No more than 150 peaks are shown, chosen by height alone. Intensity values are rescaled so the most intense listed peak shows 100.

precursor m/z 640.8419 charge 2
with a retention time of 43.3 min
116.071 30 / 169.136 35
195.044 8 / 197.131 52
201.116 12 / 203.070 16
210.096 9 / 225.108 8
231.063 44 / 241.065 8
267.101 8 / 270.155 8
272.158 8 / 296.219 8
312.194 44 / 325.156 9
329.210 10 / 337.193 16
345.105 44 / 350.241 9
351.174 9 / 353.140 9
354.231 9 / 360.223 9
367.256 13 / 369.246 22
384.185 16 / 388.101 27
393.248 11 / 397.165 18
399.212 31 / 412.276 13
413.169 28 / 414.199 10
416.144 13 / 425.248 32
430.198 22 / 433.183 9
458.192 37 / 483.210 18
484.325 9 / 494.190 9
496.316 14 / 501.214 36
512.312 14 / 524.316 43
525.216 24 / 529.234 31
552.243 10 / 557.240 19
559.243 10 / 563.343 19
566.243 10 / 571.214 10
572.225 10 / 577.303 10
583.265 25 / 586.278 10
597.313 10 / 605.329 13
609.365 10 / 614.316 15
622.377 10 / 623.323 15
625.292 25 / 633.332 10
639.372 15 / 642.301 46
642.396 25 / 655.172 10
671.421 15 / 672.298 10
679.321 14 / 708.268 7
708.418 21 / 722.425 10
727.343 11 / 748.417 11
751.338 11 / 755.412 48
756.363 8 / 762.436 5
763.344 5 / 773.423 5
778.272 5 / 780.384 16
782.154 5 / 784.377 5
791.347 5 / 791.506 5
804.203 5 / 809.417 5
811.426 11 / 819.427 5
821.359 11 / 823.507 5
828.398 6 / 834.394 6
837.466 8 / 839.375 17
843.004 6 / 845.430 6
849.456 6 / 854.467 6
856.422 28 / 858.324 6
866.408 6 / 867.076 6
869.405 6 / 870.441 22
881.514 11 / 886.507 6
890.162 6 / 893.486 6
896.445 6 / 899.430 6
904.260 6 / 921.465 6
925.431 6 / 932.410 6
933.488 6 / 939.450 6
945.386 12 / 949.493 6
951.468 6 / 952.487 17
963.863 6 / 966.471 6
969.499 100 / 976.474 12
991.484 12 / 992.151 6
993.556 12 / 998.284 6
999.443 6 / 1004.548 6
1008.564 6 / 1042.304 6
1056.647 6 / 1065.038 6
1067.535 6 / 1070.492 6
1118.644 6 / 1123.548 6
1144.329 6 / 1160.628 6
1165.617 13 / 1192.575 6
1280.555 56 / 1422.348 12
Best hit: DDNIAIIDVPVP
Posterior probability: 99%
PTMs: none
Formula: C57H93N13O20
Theoretical neutral mass: 1279.6660 Da
Matched intensity: 29%
Cleavages seen: 8 of 11
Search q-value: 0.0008
Source protein: Integral membrane protein 2A (ITM2A, O43736)
Protein positions: 120-131
Organism: Homo sapiens
Observed mass: 1279.669 Da
Order not fixed by the main ion series: P10-V11
Fragment matches: y(1) at 116.071; y(2)-H2O at 197.131; a(2) at 203.070; b(2) at 231.063; y(3) at 312.194; b(3) at 345.105; y(4)-H2O at 393.248; DNIA internal at 414.199; IDVP internal at 425.248; a(4) at 430.198; b(4) at 458.192; b(5) at 529.234; b(6)-NH3 at 625.292; b(7) at 755.412; y(8) at 823.507; b(8) at 870.441; b(9)-H2O at 951.468; b(9)-NH3 at 952.487; b(9) at 969.499; b(11) at 1165.617

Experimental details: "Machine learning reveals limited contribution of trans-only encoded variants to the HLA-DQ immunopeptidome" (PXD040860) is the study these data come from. Material from Homo sapiens was analysed. Keep in mind that nobody digested this sample with a protease before measuring it. Data were collected on TripleTOF 5600.